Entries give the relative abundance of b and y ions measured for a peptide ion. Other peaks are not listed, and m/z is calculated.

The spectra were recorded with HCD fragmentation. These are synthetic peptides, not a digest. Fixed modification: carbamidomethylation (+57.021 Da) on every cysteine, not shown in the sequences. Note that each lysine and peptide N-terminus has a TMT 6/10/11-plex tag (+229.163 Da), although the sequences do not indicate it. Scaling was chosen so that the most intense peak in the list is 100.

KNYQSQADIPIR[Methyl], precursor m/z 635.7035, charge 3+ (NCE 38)
-----
[189.135, 56%] = y1
[294.218, 4%] = b1^2
[302.219, 2%] = y2
[351.239, 11%] = b2^2
[399.271, 20%] = y3
[432.771, 15%] = b3^2
[496.800, 29%] = b4^2
[512.355, 64%] = y4
[540.316, 11%] = b5^2
[587.428, 4%] = b1
[604.345, 23%] = b6^2
[627.382, 10%] = y5
[639.864, 8%] = b7^2
[697.377, 100%] = b8^2
[753.919, 18%] = b9^2
[802.446, 1%] = b10^2
[826.478, 5%] = y7
[858.988, 2%] = b11^2
[864.534, 1%] = b3
[913.510, 12%] = y8
[992.593, 2%] = b4
[1041.569, 4%] = y9
[1204.632, 2%] = y10
[1318.675, 2%] = y11
[1393.748, 2%] = b8
-----

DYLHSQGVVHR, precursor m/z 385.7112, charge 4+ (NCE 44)
-----
[156.593, 13%] = y2^2
[175.119, 96%] = y1
[206.127, 2%] = y3^2
[312.178, 46%] = y2
[345.197, 100%] = b1
[379.705, 20%] = b4^2
[411.246, 33%] = y3
[423.221, 17%] = b5^2
[487.251, 4%] = b6^2
[508.260, 77%] = b2
[515.761, 5%] = b7^2
[567.336, 6%] = y5
[621.345, 78%] = b3
[695.395, 1%] = y6
[758.403, 4%] = b4
[782.427, 3%] = y7
-----

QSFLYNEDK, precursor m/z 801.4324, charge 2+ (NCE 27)
-----
[358.229, 41%] = b1
[376.276, 100%] = y1
[445.261, 18%] = b2
[491.303, 17%] = y2
[592.329, 16%] = b3
[620.345, 6%] = y3
[705.413, 19%] = b4
[734.388, 12%] = y4
[868.477, 7%] = b5
[897.452, 12%] = y5
[1010.536, 6%] = y6
[1111.562, 4%] = b7
[1157.604, 4%] = y7
[1226.589, 15%] = b8
[1244.636, 10%] = y8
-----

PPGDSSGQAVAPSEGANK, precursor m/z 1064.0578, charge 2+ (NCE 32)
-----
[376.276, 27%] = y1
[490.319, 18%] = y2
[596.324, 82%] = b4
[618.377, 36%] = y4
[931.505, 100%] = y7
[955.468, 18%] = b8
[1002.542, 55%] = y8
[1026.505, 27%] = b9
[1101.610, 9%] = y9
[1125.574, 45%] = b10
[1172.647, 9%] = y10
[1196.611, 55%] = b11
[1531.791, 9%] = y14
-----

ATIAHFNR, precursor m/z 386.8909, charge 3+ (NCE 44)
-----
[175.119, 43%] = y1
[287.148, 10%] = y4^2
[289.162, 15%] = y2
[301.207, 81%] = b1
[402.255, 100%] = b2
[436.230, 35%] = y3
[515.339, 21%] = b3
[573.289, 7%] = y4
[586.376, 7%] = b4
[644.326, 5%] = y5
-----